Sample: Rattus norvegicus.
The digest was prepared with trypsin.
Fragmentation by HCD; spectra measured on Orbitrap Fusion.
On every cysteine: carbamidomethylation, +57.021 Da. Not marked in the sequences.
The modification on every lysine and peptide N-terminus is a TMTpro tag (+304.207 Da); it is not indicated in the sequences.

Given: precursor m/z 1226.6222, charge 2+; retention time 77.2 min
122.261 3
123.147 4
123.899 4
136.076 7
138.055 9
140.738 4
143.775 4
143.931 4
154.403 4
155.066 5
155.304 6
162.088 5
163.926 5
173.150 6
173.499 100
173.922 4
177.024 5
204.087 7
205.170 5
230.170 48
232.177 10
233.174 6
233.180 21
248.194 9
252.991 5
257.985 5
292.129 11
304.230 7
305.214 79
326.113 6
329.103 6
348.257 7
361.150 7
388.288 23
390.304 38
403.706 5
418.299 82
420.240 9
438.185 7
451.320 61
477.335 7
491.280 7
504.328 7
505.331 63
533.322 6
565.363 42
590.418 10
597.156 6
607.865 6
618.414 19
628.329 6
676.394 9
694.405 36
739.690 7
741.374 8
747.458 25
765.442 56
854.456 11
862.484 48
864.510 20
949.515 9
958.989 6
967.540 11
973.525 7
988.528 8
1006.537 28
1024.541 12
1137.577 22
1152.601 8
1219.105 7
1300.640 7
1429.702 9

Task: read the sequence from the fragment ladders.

Given a precursor m/z of 1226.6222 and a charge of 2+, the neutral mass equals 2451.230 Da.

From a start of water plus a proton (19.018), the y ions read from the C-terminal end:
y1 451.320: +432.302 = K(+304.21)
y2 565.363: +114.043 = N
y3 694.405: +129.042 = E
y4 765.442: +71.037 = A
y5 864.510: +99.068 = V
y6 1024.541: +160.031 = C(+57.02)
y7 1152.601: +128.060 = Q
Remaining mass between the last y ion and MH+: 1299.64 = an unread stretch

b-ion series, N-terminus onward, starting at 1.007 (a proton):
b1 418.299: +417.292 = L/I with the terminal +304.21
b2 505.331: +87.032 = S
b3 618.414: +113.083 = L/I
b4 747.458: +129.044 = E
b5 862.484: +115.026 = D
b6 949.515: +87.031 = S
b7 1006.537: +57.022 = G
b8 1137.577: +131.040 = M
b9 1300.640: +163.063 = Y

The peptide LSLEDSGMYQCVAENK is the match, with a theoretical mass of 2451.227 Da. Note that the steps do not separate L from I.

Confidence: 0.99
Fragment ions: Imm-Y at 136.076; int. YQ at 292.129; whole tag at 305.214; a1 at 390.304; b1 at 418.299; y1 at 451.320; a2 at 477.335; b2 at 505.331; y2 at 565.363; a3 at 590.418; b3 at 618.414; y3-H2O at 676.394; y3 at 694.405; b4 at 747.458; y4 at 765.442; b5 at 862.484; y5 at 864.510; b6 at 949.515; b7-H2O at 988.528; b7 at 1006.537; y6 at 1024.541; b8 at 1137.577; y7 at 1152.601; b9 at 1300.640